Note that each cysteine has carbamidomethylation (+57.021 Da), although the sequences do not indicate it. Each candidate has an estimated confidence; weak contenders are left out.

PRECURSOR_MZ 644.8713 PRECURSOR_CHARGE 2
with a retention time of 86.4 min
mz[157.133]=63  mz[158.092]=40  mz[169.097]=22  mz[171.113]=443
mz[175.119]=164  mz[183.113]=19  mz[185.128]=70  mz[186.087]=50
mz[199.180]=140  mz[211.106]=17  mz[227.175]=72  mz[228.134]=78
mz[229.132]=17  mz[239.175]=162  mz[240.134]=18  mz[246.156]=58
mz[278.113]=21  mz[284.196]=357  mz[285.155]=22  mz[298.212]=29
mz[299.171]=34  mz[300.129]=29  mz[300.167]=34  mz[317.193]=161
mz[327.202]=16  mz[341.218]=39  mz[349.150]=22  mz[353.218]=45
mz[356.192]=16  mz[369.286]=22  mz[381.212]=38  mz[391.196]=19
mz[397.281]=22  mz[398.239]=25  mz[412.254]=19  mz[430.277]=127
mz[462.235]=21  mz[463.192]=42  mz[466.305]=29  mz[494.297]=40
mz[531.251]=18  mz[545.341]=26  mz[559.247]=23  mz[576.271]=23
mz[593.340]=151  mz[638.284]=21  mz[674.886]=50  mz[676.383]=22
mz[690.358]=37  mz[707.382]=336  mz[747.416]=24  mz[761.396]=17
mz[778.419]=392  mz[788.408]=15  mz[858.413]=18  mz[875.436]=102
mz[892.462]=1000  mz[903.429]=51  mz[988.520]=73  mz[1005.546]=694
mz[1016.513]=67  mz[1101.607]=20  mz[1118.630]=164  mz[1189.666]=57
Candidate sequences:
- VAILNANYIAAR - almost certain
Theoretical neutral mass: 1287.7299 Da | Precursor error: -1.5 ppm | Share of listed intensity explained: 87% | Cleavages seen: 11 of 11 | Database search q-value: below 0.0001 | Residues the ladder does not order: none
What each peak is:
mz[157.133]=63(int. AI-CO)  mz[158.092]=40(y1-NH3)  mz[169.097]=22(?)  mz[171.113]=443(b2)
mz[175.119]=164(y1)  mz[183.113]=19(?)  mz[185.128]=70(int. AI)  mz[186.087]=50(int. NA)
mz[199.180]=140(int. IL-CO)  mz[211.106]=17(?)  mz[227.175]=72(int. IL)  mz[228.134]=78(int. LN)
mz[229.132]=17(y2-NH3)  mz[239.175]=162(?)  mz[240.134]=18(?)  mz[246.156]=58(y2)
mz[278.113]=21(int. NY)  mz[284.196]=357(b3)  mz[285.155]=22(?)  mz[298.212]=29(int. AIL)
mz[299.171]=34(int. LNA)  mz[300.129]=29(int. NAN)  mz[300.167]=34(y3-NH3)  mz[317.193]=161(y3)
mz[327.202]=16(?)  mz[341.218]=39(int. ILN)  mz[349.150]=22(int. ANY)  mz[353.218]=45(?)
mz[356.192]=16(?)  mz[369.286]=22(a4)  mz[381.212]=38(?)  mz[391.196]=19(int. NYI)
mz[397.281]=22(b4)  mz[398.239]=25(?)  mz[412.254]=19(int. AILN)  mz[430.277]=127(y4)
mz[462.235]=21(int. ANYI)  mz[463.192]=42(int. NANY)  mz[466.305]=29(?)  mz[494.297]=40(b5-NH3)
mz[531.251]=18(?)  mz[545.341]=26(?)  mz[559.247]=23(?)  mz[576.271]=23(?)
mz[593.340]=151(y5)  mz[638.284]=21(?)  mz[674.886]=50(?)  mz[676.383]=22(?)
mz[690.358]=37(y6-NH3)  mz[707.382]=336(y6)  mz[747.416]=24(?)  mz[761.396]=17(y7-NH3)
mz[778.419]=392(y7)  mz[788.408]=15(?)  mz[858.413]=18(?)  mz[875.436]=102(y8-NH3)
mz[892.462]=1000(y8)  mz[903.429]=51(?)  mz[988.520]=73(y9-NH3)  mz[1005.546]=694(y9)
mz[1016.513]=67(?)  mz[1101.607]=20(y10-NH3)  mz[1118.630]=164(y10)  mz[1189.666]=57(y11)
Further peaks fit a co-eluting peptide: GHGLSDAPEGPYAMGTLVR, 3+, precursor 643.32. Ions: 545.341 -> y5, 638.284 -> b7, 676.383 -> y6, 747.416 -> y7

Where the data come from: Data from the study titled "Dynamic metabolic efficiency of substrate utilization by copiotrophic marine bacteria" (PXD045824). Species listed for the study: Alteromonas macleodii and Ruegeria pomeroyi DSS-3. Recorded for this sample: strain: DSS-3; material: cells; medium: acetate. The protease used was trypsin. The mass spectrometer was Orbitrap Fusion.